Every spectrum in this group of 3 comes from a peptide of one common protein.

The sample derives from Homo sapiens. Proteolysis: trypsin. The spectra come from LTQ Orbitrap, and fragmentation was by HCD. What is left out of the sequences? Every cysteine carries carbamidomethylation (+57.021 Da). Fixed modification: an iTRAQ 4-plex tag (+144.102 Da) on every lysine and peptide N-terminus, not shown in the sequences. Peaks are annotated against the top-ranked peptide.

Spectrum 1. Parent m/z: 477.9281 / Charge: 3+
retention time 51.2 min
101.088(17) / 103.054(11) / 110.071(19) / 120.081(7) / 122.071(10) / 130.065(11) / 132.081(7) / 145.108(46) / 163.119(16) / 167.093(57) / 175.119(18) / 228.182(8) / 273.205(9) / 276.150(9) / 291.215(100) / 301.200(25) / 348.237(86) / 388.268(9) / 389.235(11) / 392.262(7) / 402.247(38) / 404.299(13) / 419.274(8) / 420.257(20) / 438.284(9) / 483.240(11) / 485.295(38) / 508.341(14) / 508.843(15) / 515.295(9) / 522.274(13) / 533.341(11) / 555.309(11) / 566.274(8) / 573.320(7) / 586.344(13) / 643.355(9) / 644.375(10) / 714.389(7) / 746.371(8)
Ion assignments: 110.071 (imm H) | 145.108 (whole tag) | 273.205 (y1-H2O) | 276.150 (b1) | 291.215 (y1) | 348.237 (y2) | 389.235 (b2) | 485.295 (y3) | 522.274 (y8 2+) | 555.309 (b4-H2O) | 573.320 (b4) | 586.344 (y4) | 746.371 (y5)
Rank 1: MIPSLCTHGK (0.99)

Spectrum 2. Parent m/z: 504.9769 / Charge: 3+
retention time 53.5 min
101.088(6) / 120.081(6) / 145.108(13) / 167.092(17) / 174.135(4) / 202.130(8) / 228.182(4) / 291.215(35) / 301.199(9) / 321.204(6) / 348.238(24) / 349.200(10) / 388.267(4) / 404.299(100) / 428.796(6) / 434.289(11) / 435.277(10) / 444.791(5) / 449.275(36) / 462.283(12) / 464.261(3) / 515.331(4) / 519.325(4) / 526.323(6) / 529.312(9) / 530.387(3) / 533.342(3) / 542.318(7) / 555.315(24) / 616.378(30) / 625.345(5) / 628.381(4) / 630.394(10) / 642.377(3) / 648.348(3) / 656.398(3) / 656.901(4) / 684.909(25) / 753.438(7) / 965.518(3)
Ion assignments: 120.081 (imm F) | 145.108 (whole tag) | 174.135 (a1) | 202.130 (b1) | 291.215 (y1) | 321.204 (a2) | 349.200 (b2) | 404.299 (y2) | 434.289 (a3) | 444.791 (y5 2+) | 449.275 (b5 2+) | 462.283 (b3) | 519.325 (y3) | 526.323 (y6 2+) | 555.315 (b7 2+) | 616.378 (y4) | 625.345 (b4) | 648.348 (YKPD internal) | 656.398 (y8 2+) | 656.901 (y8 2+ 13C)
Rank 1: GFIYKPDLK (0.99)

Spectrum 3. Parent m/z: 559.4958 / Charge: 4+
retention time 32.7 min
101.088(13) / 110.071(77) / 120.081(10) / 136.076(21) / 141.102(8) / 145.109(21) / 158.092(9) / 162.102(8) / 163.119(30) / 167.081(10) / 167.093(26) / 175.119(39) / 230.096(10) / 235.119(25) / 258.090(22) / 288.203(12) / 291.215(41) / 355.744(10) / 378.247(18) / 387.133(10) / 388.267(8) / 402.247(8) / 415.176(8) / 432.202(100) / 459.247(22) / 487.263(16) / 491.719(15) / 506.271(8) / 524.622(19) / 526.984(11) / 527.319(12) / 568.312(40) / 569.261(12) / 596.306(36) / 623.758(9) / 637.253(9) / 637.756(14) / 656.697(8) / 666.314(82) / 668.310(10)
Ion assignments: 110.071 (imm H) | 145.109 (whole tag) | 158.092 (y1-NH3) | 175.119 (y1) | 230.096 (PC-CO internal) | 235.119 (HP internal) | 258.090 (PC internal) | 387.133 (PCE internal) | 415.176 (y3-NH3) | 432.202 (y3) | 459.247 (b3) | 491.719 (b7 2+) | 568.312 (a4) | 569.261 (y4) | 596.306 (b4) | 637.253 (b9 2+) | 637.756 (b9 2+ 13C) | 666.314 (y5)
Rank 1: AWGHPCEMCPAQPHPCR (0.99)

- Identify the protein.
  Fibrillin-1 (FBN1, P35555).